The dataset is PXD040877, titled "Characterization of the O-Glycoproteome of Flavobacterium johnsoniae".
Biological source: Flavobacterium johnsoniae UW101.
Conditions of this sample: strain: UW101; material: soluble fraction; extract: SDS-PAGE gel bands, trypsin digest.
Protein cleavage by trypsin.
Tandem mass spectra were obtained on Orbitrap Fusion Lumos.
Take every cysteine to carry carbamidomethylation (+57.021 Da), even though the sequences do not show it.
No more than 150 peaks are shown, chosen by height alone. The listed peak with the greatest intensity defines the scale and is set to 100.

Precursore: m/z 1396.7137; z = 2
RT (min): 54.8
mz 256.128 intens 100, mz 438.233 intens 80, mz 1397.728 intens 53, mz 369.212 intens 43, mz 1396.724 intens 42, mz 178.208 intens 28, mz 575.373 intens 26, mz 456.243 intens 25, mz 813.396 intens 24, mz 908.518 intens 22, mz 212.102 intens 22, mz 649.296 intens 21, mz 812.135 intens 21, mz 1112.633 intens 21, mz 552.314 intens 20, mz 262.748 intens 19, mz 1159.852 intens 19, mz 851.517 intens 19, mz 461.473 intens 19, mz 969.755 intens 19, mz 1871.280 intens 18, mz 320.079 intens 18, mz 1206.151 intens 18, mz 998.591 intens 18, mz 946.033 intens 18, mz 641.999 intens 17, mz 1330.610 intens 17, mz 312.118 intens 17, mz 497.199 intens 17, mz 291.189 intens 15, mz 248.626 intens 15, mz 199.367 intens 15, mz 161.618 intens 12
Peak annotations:
256.13 → b2
369.21 → b3
438.23 → b4-H2O
456.24 → b4
575.37 → y5
813.40 → b7
851.52 → y7
998.59 → y8
1112.63 → y9
1396.72 → prec²⁺
Sequences that fit:
#1 [Delta:H(2)C(2)]-TQLSIDEANNNINNINFYLTTLLK: 0.40
Measured neutral mass: 2791.413 Da